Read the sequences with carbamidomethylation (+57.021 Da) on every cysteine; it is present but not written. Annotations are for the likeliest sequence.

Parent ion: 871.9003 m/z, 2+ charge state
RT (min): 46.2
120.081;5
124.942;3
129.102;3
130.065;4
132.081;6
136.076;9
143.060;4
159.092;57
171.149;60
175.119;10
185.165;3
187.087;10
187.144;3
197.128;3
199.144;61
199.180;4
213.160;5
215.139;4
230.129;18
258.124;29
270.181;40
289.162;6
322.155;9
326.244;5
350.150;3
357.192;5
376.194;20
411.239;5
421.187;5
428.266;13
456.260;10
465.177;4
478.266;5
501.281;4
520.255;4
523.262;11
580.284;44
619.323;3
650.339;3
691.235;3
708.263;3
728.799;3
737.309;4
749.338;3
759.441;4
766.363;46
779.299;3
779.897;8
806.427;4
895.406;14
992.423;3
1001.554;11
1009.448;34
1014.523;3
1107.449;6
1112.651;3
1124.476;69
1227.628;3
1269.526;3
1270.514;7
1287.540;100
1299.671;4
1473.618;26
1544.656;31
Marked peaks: 175.119 is y1 +R | 289.162 is y2 +N | 376.194 is y3 +S | 523.262 is y4 +F | 580.284 is y5 +G | 766.363 is y6 +W | 895.406 is y7 +E | 1009.448 is y8 +N | 1124.476 is y9 +D | 1287.540 is y10 +Y | 1473.618 is y11 +W | 737.309 is y11^2+ | 1544.656 is y12 +A | 199.144 is b2 +VV | 270.181 is b3 +A | 456.260 is b4 +W | 619.323 is b5 +Y | 749.338 is y6-17 | 992.423 is y8-17 | 1107.449 is y9-17 | 1269.526 is y10-18 | 1270.514 is y10-17 | 728.799 is y11-17^2+ | 171.149 is a2 | 428.266 is a4 | 230.129 is int. AW-28 | 258.124 is int. AW | 322.155 is int. WY-28 | 350.150 is int. WY | 357.192 is int. VAW | 421.187 is int. AWY | 465.177 is int. WYD | 520.255 is int. VAWY | 120.081 is immonium F | 136.076 is immonium Y | 159.092 is immonium W
Rank 1: VVAWYDNEWGFSNR (99%)
PTMs: none
Chemical formula: C81H107N21O23
Mass error: +0.7 ppm
Explained intensity: 86%
Backbone bonds with an ion: 12 of 13
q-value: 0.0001
Measured neutral mass: 1741.786 Da
Order not shown by the fragments: none

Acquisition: Proteolysis: trypsin. The peptide ions were fragmented by HCD; the mass spectrometer was Orbitrap Exploris 480.